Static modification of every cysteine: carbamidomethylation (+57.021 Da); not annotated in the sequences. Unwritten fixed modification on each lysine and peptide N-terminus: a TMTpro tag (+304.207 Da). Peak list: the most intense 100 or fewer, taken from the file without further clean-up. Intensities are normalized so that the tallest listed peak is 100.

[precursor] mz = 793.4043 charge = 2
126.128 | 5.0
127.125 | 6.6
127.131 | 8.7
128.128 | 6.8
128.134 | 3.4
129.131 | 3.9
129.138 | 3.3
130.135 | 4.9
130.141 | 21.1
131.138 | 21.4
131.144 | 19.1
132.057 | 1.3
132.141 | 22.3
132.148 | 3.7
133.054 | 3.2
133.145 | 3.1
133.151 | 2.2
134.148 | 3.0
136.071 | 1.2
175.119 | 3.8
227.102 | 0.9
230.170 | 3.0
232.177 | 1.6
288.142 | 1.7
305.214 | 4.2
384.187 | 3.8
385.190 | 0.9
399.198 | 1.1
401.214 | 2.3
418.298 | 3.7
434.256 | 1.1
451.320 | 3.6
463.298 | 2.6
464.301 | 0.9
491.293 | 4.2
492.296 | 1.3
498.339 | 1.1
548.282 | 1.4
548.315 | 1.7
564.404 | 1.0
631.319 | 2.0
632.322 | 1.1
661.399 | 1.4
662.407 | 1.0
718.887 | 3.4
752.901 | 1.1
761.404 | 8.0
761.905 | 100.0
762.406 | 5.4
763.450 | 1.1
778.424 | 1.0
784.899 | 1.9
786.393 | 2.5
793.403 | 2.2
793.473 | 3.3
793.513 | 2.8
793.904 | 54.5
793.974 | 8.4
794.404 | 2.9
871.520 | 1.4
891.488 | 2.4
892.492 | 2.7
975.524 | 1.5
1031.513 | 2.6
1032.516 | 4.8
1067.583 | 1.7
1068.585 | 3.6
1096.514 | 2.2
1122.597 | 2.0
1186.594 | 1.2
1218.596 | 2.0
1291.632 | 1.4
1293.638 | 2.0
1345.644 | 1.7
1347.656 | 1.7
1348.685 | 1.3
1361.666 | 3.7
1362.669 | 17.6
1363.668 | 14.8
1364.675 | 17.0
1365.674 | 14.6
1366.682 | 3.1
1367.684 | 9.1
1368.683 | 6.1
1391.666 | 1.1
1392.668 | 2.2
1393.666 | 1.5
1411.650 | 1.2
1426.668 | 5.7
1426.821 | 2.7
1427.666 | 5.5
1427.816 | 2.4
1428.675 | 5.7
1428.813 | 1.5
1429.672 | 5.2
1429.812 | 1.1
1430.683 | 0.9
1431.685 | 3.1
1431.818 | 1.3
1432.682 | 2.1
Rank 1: WGLTEM[Oxidation]FPER
Confidence: fairly confident
Calculated mass: 1584.7931 Da
Bonds covered: 7 of 9
Protein match: Mitochondrial import receptor subunit TOM22 homolog (TOMM22, Q9NS69)
Location: 49-58
Taxon: Homo sapiens
Peptide ends: one end was not made by the enzyme
What each peak is: 175.119 (y1+); 401.214 (y3+); 548.282 (y4+); 491.293 (b1+); 548.315 (b2+); 661.399 (b3+); 891.488 (b5+); 384.187 (y3-NH3+); 631.319 (y5-CH4SO+); 1031.513 (y9-CH4SO+); 463.298 (a1+); 761.404 (p-CH4SO++); 793.403 (p++); 305.214 (cleaved tag); 126.128 (reporter ion); 127.125 (reporter ion); 127.131 (reporter ion); 128.128 (reporter ion); 128.134 (reporter ion); 129.131 (reporter ion); 129.138 (reporter ion); 130.135 (reporter ion); 130.141 (reporter ion); 131.138 (reporter ion); 131.144 (reporter ion); 132.141 (reporter ion); 132.148 (reporter ion); 133.145 (reporter ion); 133.151 (reporter ion); 134.148 (reporter ion); 385.190 (y3-NH3+ isotope); 464.301 (a1+ isotope); 492.296 (b1+ isotope); 632.322 (y5-CH4SO+ isotope); 662.407 (b3+ isotope); 892.492 (b5+ isotope)

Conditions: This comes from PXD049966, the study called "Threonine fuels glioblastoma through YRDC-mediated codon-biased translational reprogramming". The biological material was derived from Homo sapiens. Cell pellets lysed in NP-40 buffer with protease and phosphatase inhibitors; 50 µg protein trypsin-digested, TMTpro labelled, fractionated, and analysed on an Orbitrap Fusion Lumos with MS2 acquisition. Conditions of this sample: strain: GSC456; material: glioblastoma stem cells; health: glioblastoma; fraction: 04. The sample was digested using trypsin. Acquisition details: instrument Orbitrap Fusion Lumos, fragmentation HCD.